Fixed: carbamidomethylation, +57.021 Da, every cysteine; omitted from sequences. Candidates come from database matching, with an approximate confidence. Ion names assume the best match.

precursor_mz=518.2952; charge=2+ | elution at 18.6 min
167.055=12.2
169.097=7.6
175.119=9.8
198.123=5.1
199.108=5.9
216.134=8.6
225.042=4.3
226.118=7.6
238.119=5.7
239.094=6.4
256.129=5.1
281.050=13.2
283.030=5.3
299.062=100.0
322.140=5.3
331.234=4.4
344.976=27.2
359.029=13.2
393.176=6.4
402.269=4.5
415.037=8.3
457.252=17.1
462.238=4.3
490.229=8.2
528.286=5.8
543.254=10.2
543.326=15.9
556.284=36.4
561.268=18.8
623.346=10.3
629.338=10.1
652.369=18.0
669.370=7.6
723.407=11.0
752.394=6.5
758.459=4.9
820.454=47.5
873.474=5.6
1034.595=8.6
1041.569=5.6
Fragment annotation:
mz,ion
331.234,y3
402.269,y4
652.369,y6
723.407,y7
820.454,y8
216.134,b2
198.123,b2-H2O
199.108,b2-NH3
238.119,internal-PAS-H2O
256.129,internal-PAS
322.140,internal-ASY
393.176,internal-ASYA
490.229,internal-PASYA
561.268,internal-PASYAA
Sequence: SKPASYAAIK 99%
Modifications: none | Error: -0.2 ppm | Explained intensity: 30% | Cleavages seen: 5 of 9 | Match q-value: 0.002 | Precursor neutral mass: 1034.576 Da | Cleavage: one end was not made by the enzyme | Order not fixed by the main ion series: S1-K2, S5-Y6, A8-K10

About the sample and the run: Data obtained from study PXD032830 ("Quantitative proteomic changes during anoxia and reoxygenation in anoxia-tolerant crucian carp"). Sample conditions: organism: Carassius carassius. Digested with trypsin. Instrument: Q Exactive.